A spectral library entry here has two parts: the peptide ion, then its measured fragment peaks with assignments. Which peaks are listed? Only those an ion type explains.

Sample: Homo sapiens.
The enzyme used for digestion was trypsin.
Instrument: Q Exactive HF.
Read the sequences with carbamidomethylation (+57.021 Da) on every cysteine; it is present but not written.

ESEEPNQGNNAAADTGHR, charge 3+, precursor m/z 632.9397
<pre>
727.347 | 100.0% [y7]
656.313 | 91.8% [y6]
470.248 | 66.1% [y4]
585.279 | 49.8% [y5]
241.082 | 47.5% [int(EE-H2O)]
199.072 | 41.2% [b2-H2O]
328.114 | 36.8% [b3-H2O]
798.379 | 34.3% [y8]
175.118 | 32.2% [y1]
212.104 | 31.4% [int(PN)]
340.162 | 31.2% [int(PNQ)]
1083.481 | 29.2% [y11]
912.426 | 28.1% [y9]
259.092 | 14.8% [int(EE)]
217.083 | 13.3% [b2]
711.820 | 11.7% [y14^2]
189.087 | 11.1% [a2]
369.201 | 10.0% [y3]
625.268 | 8.9% [int(PNQGNN)]
781.357 | 8.5% [y8-NH3]
158.093 | 7.7% [y1-NH3]
457.159 | 7.1% [b4-H2O]
</pre>
Reliability: very strong, 99%

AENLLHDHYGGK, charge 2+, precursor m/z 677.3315
<pre>
315.129 | 100.0% [b3]
813.362 | 89.7% [y7]
201.087 | 66.1% [b2]
926.446 | 59.7% [y8]
561.280 | 54.9% [y5]
261.156 | 54.2% [y3]
424.217 | 47.7% [y4]
173.092 | 36.4% [a2]
400.217 | 32.8% [a4]
428.213 | 29.0% [b4]
147.112 | 24.3% [y1]
200.139 | 24.2% [int(NL-CO)]
204.134 | 21.8% [y2]
244.092 | 12.7% [int(EN)]
795.350 | 12.0% [y7-H2O]
1153.570 | 11.6% [y10]
1039.517 | 11.6% [y9]
908.429 | 11.5% [y8-H2O]
228.134 | 10.9% [int(NL)]
253.093 | 10.3% [int(HD)]
930.449 | 9.0% [b8]
1150.524 | 8.9% [b10]
341.216 | 7.7% [int(NLL)]
186.123 | 6.7% [y2-H2O]
793.379 | 6.7% [b7]
301.130 | 6.2% [int(HY)]
</pre>
Reliability: very strong, 99%